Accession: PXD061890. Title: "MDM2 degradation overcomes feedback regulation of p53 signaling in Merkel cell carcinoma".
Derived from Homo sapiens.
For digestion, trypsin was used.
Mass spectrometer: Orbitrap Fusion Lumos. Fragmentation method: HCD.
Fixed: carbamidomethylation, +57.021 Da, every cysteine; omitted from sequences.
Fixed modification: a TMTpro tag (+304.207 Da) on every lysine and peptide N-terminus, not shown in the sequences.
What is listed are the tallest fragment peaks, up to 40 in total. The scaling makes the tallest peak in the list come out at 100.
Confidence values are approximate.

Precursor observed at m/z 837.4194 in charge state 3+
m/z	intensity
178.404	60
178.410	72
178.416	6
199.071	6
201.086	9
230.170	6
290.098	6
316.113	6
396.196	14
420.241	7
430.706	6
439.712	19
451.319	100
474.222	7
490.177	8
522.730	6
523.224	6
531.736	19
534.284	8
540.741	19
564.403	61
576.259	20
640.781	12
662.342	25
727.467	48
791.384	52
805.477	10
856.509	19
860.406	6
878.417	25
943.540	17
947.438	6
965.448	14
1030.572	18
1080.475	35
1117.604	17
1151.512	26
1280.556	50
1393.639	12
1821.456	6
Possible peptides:
- DNQESSDAELSSSEYIK (prob. 0.99)
Formula: C93[13C]14H170N22[15N]4O42
Bond coverage: 16 of 16
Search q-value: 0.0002
Source protein: Chromosome alignment-maintaining phosphoprotein 1 (CHAMP1, Q96JM3)
Position in protein: 622-638
Precursor neutral mass: 2509.236 Da
Residues the ladder does not order: none
Peak assignments: 451.319 y1 | 564.403 y2 | 727.467 y3 | 856.509 y4 | 943.540 y5 | 1030.572 y6 | 1117.604 y7 | 420.241 b1 | 534.284 b2 | 662.342 b3 | 791.384 b4 | 878.417 b5 | 965.448 b6 | 1080.475 b7 | 1151.512 b8 | 1280.556 b9 | 1393.639 b10 | 860.406 b5-H2O | 947.438 b6-H2O | 201.086 internal-AE | 290.098 internal-SSD | 316.113 internal-DAE